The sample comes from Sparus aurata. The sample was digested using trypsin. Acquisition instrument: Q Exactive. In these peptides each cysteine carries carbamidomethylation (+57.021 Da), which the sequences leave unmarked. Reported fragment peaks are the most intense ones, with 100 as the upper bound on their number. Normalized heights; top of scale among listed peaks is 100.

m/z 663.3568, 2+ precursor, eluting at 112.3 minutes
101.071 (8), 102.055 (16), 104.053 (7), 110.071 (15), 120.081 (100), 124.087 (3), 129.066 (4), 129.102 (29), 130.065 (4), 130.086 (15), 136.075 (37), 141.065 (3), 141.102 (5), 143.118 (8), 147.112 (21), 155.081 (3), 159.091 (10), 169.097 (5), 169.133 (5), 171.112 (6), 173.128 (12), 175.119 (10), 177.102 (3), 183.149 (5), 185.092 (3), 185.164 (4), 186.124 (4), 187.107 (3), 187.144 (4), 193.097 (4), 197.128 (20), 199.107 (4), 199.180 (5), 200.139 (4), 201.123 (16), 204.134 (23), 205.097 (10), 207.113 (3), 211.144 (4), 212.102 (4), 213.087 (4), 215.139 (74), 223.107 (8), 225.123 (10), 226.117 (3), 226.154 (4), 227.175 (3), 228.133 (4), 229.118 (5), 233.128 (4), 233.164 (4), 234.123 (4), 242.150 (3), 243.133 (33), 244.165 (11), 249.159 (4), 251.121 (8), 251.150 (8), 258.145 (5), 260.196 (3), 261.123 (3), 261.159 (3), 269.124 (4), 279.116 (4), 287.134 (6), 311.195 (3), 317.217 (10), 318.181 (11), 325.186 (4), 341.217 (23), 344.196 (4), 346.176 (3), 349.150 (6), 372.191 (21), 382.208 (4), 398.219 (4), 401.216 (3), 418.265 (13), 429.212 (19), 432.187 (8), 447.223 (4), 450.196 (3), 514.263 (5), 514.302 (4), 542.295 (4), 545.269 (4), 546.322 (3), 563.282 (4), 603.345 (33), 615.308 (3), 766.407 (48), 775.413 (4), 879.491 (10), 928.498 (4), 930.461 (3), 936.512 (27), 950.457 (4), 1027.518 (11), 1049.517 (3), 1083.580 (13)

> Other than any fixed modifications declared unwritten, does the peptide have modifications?
No modifications to list.

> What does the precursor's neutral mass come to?
1324.699 Da, the result of (m/z minus 1.00728) times 2.

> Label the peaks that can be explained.
immonium Q 101.071
a1 102.055
immonium F 120.081
y1-H2O 129.102
y1-NH3 130.086
immonium Y 136.075
internal GL-CO 143.118
y1 147.112
internal GL 171.112
internal FG-CO 177.102
y2-H2O 186.124
y2-NH3 187.107
y2 204.134
internal FG 205.097
a2 215.139
b2-H2O 225.123
internal LF-CO 233.164
b2 243.133
internal LF 261.159
internal GQT-H2O 269.124
internal GQT 287.134
y3 317.217
internal LFG 318.181
internal YGQ 349.150
b3-H2O 372.191
y4 418.265
b4-H2O 429.212
b4 447.223
internal YGQT 450.196
y10++ 542.295
y5 546.322
y6 603.345
y7 766.407
y8 879.491
y9 936.512
y10 1083.580

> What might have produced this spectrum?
{"ELFGLYGQTIGK": "99%"}

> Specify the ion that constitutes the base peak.
mz=120.081; ion=immonium F; description=the immonium ion of phenylalanine

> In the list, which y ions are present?
y1, y2, y3, y4, y5, y6, y7, y8, y9 and y10.

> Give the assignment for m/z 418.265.
You are looking at y4 at m/z 418.265, which corresponds to the last 4 residues (TIGK), charge 1+.